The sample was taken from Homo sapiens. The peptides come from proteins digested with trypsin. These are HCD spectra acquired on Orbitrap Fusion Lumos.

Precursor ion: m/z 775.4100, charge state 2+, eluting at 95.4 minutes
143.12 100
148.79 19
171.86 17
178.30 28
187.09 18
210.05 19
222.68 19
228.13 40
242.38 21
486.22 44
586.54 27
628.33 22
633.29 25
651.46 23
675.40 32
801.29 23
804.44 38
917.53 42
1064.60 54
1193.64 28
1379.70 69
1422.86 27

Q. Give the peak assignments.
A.
- 804.44: y7
- 917.53: y8 +L
- 1064.60: y9 +F
- 1193.64: y10 +E
- 1379.70: y12 +GE
- 228.13: b2 +(cam)-IG
- 486.22: b4 +EE
- 633.29: b5 +F
- 143.12: a1

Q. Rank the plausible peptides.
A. (cam)-IGEEFLTDLSQLK, 90%

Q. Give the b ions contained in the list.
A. b2, b4 and b5.

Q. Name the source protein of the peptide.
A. Glycogen phosphorylase, brain form (PYGB, P11216), residues 508 to 520.

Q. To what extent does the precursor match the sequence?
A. That is an error of +1.2 ppm, since the calculated m/z is 775.4090.

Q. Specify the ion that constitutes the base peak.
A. m/z 143.12 is a1: the first residue (I), charge 1+, minus CO.